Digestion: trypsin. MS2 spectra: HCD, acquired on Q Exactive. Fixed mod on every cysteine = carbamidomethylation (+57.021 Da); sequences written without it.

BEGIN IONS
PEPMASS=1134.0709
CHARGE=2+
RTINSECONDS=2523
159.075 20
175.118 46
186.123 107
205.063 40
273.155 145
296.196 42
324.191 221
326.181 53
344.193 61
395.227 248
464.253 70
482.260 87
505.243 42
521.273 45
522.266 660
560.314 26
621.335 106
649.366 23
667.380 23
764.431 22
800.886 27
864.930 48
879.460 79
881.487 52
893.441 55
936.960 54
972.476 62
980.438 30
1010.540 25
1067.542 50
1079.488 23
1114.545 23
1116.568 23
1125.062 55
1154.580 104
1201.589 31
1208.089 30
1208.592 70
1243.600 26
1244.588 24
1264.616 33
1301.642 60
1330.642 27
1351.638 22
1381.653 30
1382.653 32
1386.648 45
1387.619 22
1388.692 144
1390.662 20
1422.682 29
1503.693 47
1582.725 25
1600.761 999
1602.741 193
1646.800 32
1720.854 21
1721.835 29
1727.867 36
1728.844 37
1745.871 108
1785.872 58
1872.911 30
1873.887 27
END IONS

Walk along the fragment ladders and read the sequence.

Given a precursor m/z of 1134.0709 and a charge of 2+, the neutral mass equals 2266.127 Da.

Stepping through the y ions from the C-terminus, beginning from water plus a proton (19.018):
y1 175.118: +156.100 = R
y? 522.266: +347.148 = a gap (residues unknown)
y? 621.335: +99.069 = V
y? 881.487: +260.152 = a gap that fits F + L/I (order open)
y? 1010.540: +129.053 = E
y? 1067.542: +57.002 = G
y? 1154.580: +87.038 = S
y? 1301.642: +147.062 = F
y? 1388.692: +87.050 = S
y? 1600.761: +212.069 = a gap that fits D + P (order open)
y? 1728.844: +128.083 = K
y? 1785.872: +57.028 = G
y? 1872.911: +87.039 = S
From the final y ion to the whole peptide (MH+): 394.22 = a gap (residues unknown)

b ions, from the N-terminus, starting at a proton (1.007):
b? 324.191: +323.184 = a gap (residues unknown)
b? 395.227: +71.036 = A
b? 482.260: +87.033 = S
b? 667.380: +185.120 = a gap that fits G + K (order open)
b? 764.431: +97.051 = P
b? 879.460: +115.029 = D
b? 1386.648: +507.188 = a gap (residues unknown)
b? 1646.800: +260.152 = a gap that fits F + L/I (order open)
b? 1745.871: +99.071 = V

That gives (323.184 Da)ASGKPDSFSGE(260.152 Da)V(347.148 Da)R; these steps do not settle the rest.

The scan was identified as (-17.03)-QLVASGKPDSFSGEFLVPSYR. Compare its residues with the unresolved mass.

The gap of 323.184 is (-17.03)-QLV, calculated 323.185.
The gap of 260.152 is FL, calculated 260.152.
The gap of 347.148 is PSY, calculated 347.148.
The whole peptide comes to 2266.127 Da, against 2266.127 measured.

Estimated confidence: 0.99
Peak identities:
y1+ +R: 175.118
y4+ +PSY: 522.266
y5+ +V: 621.335
y7+ +FL: 881.487
y8+ +E: 1010.540
y9+ +G: 1067.542
y10+ +S: 1154.580
y11+ +F: 1301.642
y12+ +S: 1388.692
y13+ +D: 1503.693
y14+ +P: 1600.761
y14++: 800.886
y15+ +K: 1728.844
y15++: 864.930
y16+ +G: 1785.872
y16++: 893.441
y17+ +S: 1872.911
y17++: 936.960
y18++ +A: 972.476
b3+ +(-17.03)-QLV: 324.191
b4+ +A: 395.227
b5+ +S: 482.260
b7+ +GK: 667.380
b8+ +P: 764.431
b9+ +D: 879.460
b14+: 1386.648
b16+ +FL: 1646.800
b17+ +V: 1745.871
y4-NH3+: 505.243
b5-H2O+: 464.253
b6-H2O+: 521.273
b7-H2O+: 649.366
b17-H2O+: 1727.867
a3+: 296.196
parent-H2O++: 1125.062
int. AS: 159.075
int. GK: 186.123
int. SGK: 273.155
int. ASGK: 344.193